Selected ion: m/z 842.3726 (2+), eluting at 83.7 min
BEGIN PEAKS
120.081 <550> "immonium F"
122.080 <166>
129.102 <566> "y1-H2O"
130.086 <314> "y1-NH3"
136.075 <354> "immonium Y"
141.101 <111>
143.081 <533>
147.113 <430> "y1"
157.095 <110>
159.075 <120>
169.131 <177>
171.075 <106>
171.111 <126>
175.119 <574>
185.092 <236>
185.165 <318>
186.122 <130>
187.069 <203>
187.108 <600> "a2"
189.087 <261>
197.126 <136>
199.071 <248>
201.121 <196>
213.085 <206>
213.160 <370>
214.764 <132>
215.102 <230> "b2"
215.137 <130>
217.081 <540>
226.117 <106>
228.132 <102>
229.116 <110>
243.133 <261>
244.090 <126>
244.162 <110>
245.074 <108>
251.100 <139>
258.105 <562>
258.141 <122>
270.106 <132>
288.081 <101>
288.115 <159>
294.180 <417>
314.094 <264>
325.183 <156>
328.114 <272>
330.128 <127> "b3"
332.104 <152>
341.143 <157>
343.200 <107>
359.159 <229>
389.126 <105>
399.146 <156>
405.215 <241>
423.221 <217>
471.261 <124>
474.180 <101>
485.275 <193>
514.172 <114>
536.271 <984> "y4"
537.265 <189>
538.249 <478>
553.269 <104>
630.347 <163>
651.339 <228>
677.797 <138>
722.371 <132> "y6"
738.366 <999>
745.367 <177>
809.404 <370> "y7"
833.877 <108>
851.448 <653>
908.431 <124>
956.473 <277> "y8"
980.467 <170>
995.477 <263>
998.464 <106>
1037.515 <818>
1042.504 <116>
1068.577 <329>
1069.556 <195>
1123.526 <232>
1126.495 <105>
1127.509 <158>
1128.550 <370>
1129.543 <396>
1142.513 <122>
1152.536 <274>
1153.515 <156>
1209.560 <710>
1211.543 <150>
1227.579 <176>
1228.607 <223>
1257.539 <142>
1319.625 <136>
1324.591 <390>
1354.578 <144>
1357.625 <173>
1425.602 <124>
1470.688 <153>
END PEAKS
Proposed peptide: DVDPDDAFSSVPYEK
Probability: 99%
Formula: C74H106N16O29
Mass error: -0.3 ppm
Share of listed intensity explained: 20%
Bond coverage: 7 of 14
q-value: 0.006

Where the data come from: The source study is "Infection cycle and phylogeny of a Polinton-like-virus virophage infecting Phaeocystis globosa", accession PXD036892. Recorded for this sample: method: Q Exactive HF. Proteolysis was carried out with trypsin. Fragmentation by HCD.